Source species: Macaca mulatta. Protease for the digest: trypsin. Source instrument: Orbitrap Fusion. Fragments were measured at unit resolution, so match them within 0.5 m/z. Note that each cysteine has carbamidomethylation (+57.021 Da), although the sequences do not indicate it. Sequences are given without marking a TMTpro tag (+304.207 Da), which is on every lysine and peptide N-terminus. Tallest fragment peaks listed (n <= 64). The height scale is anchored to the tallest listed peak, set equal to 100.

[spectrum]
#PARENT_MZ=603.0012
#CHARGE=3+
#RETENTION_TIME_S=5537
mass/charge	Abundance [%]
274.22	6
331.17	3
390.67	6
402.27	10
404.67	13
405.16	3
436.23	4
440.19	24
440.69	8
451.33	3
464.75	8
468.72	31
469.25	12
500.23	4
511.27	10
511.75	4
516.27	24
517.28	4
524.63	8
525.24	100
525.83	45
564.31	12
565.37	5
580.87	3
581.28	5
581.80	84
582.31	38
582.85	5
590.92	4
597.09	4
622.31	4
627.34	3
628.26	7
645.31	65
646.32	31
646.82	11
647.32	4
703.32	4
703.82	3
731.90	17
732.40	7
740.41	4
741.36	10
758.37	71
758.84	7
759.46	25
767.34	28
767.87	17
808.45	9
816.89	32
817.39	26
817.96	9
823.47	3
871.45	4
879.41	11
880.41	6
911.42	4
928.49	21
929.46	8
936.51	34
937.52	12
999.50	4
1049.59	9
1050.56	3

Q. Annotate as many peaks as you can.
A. y2 +VR = 274.22 | y4 +GA = 402.27 | y5 +N = 516.27 | y6 +E = 645.31 | y7 +L = 758.37 | y8 +I = 871.45 | y8(2+) = 436.23 | y9 +G = 928.49 | y9(2+) = 464.75 | y10 +A = 999.50 | y10(2+) = 500.23 | y12(2+) +PF = 622.31 | b2 +VC = 564.31 | b4 +PF = 808.45 | b4(2+) = 404.67 | b5 +A = 879.41 | b5(2+) = 440.19 | b6 +G = 936.51 | b6(2+) = 468.72 | b7 +I = 1049.59 | b7(2+) = 525.24 | b8(2+) +L = 581.80 | b9(2+) +E = 646.82 | b10(2+) +N = 703.32 | b11(2+) +G = 731.90 | b12(2+) +A = 767.34 | b13(2+) +V = 816.89 | y6-18 = 627.34 | y6-17 = 628.26 | y7-18 = 740.41 | y7-17 = 741.36 | y5 M+1 = 517.28 | b2 M+1 = 565.37 | b5 M+1 = 880.41 | y9 M+1 = 929.46 | b6 M+1 = 937.52 | b7 M+1 = 1050.56

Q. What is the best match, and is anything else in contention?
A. VCPFAGILENGAVR, probability 0.99

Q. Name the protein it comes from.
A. Beta-2-glycoprotein 1 (APOH, F6UM69), residues 110 to 123; number of other genes with the same peptide: 1.

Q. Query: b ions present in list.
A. b2, b4, b5, b6, b7, b8, b9, b10, b11, b12 and b13.

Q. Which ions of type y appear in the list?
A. y2, y4, y5, y6, y7, y8, y9, y10 and y12.

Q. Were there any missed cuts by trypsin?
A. Zero.